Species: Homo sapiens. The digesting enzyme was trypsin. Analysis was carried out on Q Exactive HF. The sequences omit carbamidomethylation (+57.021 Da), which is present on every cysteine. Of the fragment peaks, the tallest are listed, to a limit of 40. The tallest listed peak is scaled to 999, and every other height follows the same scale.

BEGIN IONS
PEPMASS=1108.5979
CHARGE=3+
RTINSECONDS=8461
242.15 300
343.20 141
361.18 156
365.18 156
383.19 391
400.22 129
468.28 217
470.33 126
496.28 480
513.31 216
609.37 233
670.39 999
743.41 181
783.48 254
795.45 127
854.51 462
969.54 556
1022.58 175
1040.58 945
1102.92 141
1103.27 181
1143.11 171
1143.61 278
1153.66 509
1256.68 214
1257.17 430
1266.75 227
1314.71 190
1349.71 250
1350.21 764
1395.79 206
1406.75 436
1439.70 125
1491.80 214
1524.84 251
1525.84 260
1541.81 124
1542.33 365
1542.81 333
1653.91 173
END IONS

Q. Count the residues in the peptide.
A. Length: 30 residues.

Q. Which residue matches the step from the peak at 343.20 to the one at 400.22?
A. Gap 57.02: glycine (G), residue mass 57.02.

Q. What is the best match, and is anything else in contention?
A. QLTGLLWNLSSTDELKEELIADALPVLADR
Reliability: 99%
Other candidates: none close

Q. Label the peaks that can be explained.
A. 361.18 -> y3, 670.39 -> y6, 783.48 -> y7, 854.51 -> y8, 969.54 -> y9, 1040.58 -> y10, 1153.66 -> y11, 1266.75 -> y12, 1395.79 -> y13, 1524.84 -> y14, 1143.11 -> y21++, 1349.71 -> y24++, 242.15 -> b2, 343.20 -> b3, 400.22 -> b4, 513.31 -> b5, 1314.71 -> b12, 383.19 -> b4-NH3, 496.28 -> b5-NH3, 609.37 -> b6-NH3, 795.45 -> b7-NH3, 1022.58 -> b9-NH3, 1102.92 -> precursor-NH3+++, 1143.61 -> y21++ M+1, 1350.21 -> y24++ M+1, 1525.84 -> y14 M+1

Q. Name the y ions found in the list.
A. y3, y6, y7, y8, y9, y10, y11, y12, y13, y14, y21 and y24.

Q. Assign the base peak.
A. m/z 670.39 is due to y6, that is, the last 6 residues (PVLADR), charge 1+.

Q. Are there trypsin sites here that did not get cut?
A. Yes: after K16 (1 in all).

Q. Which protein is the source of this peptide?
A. Plakophilin-1 (PKP1, Q13835), residues 349 to 378.